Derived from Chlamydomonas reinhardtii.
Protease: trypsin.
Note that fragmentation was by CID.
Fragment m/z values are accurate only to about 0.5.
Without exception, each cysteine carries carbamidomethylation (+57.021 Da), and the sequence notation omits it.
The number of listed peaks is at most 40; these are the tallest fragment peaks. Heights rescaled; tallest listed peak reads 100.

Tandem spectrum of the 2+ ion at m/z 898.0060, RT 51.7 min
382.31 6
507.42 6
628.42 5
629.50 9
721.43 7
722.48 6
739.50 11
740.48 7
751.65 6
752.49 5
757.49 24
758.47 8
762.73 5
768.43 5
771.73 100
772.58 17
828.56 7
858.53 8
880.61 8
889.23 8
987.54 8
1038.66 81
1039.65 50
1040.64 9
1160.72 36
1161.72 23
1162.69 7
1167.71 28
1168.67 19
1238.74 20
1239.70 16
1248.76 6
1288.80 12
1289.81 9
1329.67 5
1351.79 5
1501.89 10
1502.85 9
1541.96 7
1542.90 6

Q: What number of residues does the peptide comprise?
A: The peptide is 17 residues long.

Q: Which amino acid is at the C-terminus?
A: R, arginine.

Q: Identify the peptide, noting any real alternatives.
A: LTTQLAEPLAQLQAAAR, confident

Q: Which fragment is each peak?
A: 1038.66 y(10), 1039.65 y(10) iso1, 1167.71 y(11), 757.49 y(7) or b(7), 1238.74 y(12), 1168.67 y(11) iso1, 1239.70 y(12) iso1, 739.50 b(7)-18 or y(7)-18, 629.50 y(6), 889.23 prec-18^2, 828.56 y(8), 628.42 b(6), 1351.79 y(13)